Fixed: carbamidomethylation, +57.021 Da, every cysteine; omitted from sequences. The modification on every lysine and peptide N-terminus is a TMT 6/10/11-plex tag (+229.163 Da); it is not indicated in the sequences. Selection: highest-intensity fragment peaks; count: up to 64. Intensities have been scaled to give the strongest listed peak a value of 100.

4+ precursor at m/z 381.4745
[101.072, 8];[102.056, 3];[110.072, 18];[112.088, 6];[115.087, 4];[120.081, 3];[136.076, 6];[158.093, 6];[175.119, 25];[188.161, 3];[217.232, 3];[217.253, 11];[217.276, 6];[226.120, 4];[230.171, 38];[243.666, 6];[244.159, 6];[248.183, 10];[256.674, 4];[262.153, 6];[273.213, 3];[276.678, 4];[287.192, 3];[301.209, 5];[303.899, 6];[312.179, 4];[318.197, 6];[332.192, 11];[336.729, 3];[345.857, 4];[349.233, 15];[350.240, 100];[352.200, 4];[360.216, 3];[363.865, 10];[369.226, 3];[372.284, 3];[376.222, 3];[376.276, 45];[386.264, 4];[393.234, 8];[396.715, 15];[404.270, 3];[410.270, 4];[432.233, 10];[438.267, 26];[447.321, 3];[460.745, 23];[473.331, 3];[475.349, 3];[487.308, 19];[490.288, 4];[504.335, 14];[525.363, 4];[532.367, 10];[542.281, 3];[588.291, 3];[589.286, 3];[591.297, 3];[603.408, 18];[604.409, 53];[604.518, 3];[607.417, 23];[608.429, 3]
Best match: AHPQEAGVQK
Certainty: very strong, 99%
Elemental formula: C61[13C]8H113N17[15N]2O19
Calculated mass: 1521.8669 Da
From protein: Armadillo repeat-containing protein 6 (Armc6, A0A9K3Y7P0)
Neutral mass: 1521.869 Da
Annotation: y1 376.276 | y2 504.335 | y3 603.408 | b1 301.209 | b2 438.267 | b4++ 332.192 | b5++ 396.715 | b6++ 432.233 | b7++ 460.745 | y2-NH3 487.308 | y2-NH3++ 244.159 | a1 273.213 | a2 410.270 | imm. Q 101.072 | imm. E 102.056 | imm. H 110.072 | intact tag 230.171

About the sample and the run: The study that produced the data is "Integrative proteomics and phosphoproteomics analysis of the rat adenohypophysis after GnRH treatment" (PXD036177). The material is from Rattus norvegicus. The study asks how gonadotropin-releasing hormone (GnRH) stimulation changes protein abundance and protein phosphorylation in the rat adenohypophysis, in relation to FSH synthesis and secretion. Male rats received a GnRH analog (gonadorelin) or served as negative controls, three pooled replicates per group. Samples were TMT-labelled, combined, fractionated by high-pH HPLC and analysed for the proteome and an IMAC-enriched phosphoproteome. Sample details: material: adenohypophysis; multiplexed conditions: negative control and GnRH (gonadorelin) treated. Proteolysis: trypsin. Data were collected with HCD fragmentation on Q Exactive HF.